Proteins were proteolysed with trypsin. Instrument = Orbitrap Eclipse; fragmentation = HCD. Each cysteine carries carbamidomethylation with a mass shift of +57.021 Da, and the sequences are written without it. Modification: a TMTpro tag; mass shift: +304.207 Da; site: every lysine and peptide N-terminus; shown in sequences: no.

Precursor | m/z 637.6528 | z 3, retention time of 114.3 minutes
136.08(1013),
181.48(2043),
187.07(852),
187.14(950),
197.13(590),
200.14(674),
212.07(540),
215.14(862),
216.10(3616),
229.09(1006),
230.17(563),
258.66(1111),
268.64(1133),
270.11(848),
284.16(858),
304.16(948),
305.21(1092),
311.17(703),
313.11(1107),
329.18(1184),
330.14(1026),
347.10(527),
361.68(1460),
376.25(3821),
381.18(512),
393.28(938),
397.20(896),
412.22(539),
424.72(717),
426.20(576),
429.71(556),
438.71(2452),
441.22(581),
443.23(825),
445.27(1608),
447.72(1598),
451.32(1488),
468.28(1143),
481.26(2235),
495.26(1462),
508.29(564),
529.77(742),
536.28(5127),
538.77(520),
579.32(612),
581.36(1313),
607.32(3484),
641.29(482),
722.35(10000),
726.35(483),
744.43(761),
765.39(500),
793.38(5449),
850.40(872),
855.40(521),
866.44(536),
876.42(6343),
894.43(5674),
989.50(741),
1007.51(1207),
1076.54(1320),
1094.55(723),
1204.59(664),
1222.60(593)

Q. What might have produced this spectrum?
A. ACADATLSQITNNID
Confidence: very high

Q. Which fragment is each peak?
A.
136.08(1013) [unassigned],
181.48(2043) [unassigned],
187.07(852) [int. AD],
187.14(950) [int. TL-CO],
197.13(590) [int. TL-H2O],
200.14(674) [unassigned],
212.07(540) [unassigned],
215.14(862) [int. TL],
216.10(3616) [int. SQ],
229.09(1006) [int. NN],
230.17(563) [unassigned],
258.66(1111) [unassigned],
268.64(1133) [unassigned],
270.11(848) [unassigned],
284.16(858) [unassigned],
304.16(948) [unassigned],
305.21(1092) [cleaved tag],
311.17(703) [int. LSQ-H2O],
313.11(1107) [unassigned],
329.18(1184) [int. LSQ],
330.14(1026) [int. TNN],
347.10(527) [int. CAD],
361.68(1460) [unassigned],
376.25(3821) [b(1)],
381.18(512) [unassigned],
393.28(938) [unassigned],
397.20(896) [unassigned],
412.22(539) [unassigned],
424.72(717) [unassigned],
426.20(576) [unassigned],
429.71(556) [unassigned],
438.71(2452) [unassigned],
441.22(581) [unassigned],
443.23(825) [int. ITNN],
445.27(1608) [unassigned],
447.72(1598) [unassigned],
451.32(1488) [unassigned],
468.28(1143) [unassigned],
481.26(2235) [unassigned],
495.26(1462) [unassigned],
508.29(564) [a(2)],
529.77(742) [unassigned],
536.28(5127) [b(2)],
538.77(520) [unassigned],
579.32(612) [a(3)],
581.36(1313) [unassigned],
607.32(3484) [b(3)],
641.29(482) [unassigned],
722.35(10000) [b(4)],
726.35(483) [unassigned],
744.43(761) [unassigned],
765.39(500) [a(5)],
793.38(5449) [b(5)],
850.40(872) [unassigned],
855.40(521) [unassigned],
866.44(536) [a(6)],
876.42(6343) [b(6)-H2O],
894.43(5674) [b(6)],
989.50(741) [b(7)-H2O],
1007.51(1207) [b(7)],
1076.54(1320) [b(8)-H2O],
1094.55(723) [b(8)],
1204.59(664) [b(9)-H2O],
1222.60(593) [b(9)]